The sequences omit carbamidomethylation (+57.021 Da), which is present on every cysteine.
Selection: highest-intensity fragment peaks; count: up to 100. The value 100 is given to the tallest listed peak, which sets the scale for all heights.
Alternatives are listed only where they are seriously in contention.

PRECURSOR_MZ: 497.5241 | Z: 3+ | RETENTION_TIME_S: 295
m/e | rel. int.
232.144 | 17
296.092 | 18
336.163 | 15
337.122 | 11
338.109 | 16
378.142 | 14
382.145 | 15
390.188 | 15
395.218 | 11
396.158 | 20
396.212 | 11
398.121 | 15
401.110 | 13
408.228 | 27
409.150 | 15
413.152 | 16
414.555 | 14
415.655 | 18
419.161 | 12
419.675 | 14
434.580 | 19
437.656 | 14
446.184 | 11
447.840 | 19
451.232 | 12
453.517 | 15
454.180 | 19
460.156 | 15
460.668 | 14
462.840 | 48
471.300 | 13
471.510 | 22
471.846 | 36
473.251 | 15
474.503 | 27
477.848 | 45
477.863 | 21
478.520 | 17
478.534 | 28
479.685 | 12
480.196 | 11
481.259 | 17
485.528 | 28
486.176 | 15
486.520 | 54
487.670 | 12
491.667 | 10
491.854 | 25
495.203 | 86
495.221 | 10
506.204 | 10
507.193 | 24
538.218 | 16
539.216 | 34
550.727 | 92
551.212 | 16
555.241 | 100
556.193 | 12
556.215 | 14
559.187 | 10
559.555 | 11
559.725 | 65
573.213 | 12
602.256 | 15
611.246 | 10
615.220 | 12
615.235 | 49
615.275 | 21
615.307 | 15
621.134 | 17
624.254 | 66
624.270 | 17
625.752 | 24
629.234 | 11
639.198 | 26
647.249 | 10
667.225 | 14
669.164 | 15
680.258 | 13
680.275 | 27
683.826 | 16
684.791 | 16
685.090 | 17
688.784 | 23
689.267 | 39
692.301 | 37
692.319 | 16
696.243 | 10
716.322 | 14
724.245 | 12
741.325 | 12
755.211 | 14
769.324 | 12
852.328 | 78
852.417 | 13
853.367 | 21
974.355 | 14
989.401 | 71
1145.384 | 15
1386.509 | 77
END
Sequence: NEEEHCHCYGR (confidence 99%)
Elemental formula: C58H83N21O22S2 | Monoisotopic mass: 1489.5463 Da | Precursor error: +2.8 ppm | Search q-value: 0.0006 | Source protein: Defensin-like protein 205 (At3g05730, Q9M9M3) | Termini: one end was not made by the enzyme | Order not fixed by the main ion series: N1-E2, C8-Y9, G10-R11
Fragment ions: 555.24 [y(4)], 550.73 [y(8)-H2O^2+], 495.20 [y(7)^2+], 852.33 [y(6)], 989.40 [y(7)], 624.25 [y(9)^2+], 559.73 [y(8)^2+], 615.24 [y(9)-H2O^2+], 692.30 [y(5)], 491.85 [precursor-NH3^3+], 396.16 [int EEH], 232.14 [y(2)], 538.22 [y(4)-NH3], 551.21 [y(8)-NH3^2+], 460.16 [b(7)-NH3^2+], 680.26 [y(10)-NH3^2+], 556.19 [int EEHC]

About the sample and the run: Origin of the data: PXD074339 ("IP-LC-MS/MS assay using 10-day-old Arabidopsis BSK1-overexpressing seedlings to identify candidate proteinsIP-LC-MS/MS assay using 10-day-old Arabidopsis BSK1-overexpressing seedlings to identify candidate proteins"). The sample was sourced from Arabidopsis thaliana. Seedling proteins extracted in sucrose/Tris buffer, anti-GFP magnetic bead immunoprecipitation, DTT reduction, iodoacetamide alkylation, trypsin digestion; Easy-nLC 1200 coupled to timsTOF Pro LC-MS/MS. Sample details: material: seedlings; time: 10 days; extract: anti-GFP immunoprecipitation. Peptides were generated by digestion with trypsin. The instrument in this experiment was timsTOF Pro; ions were fragmented by CID.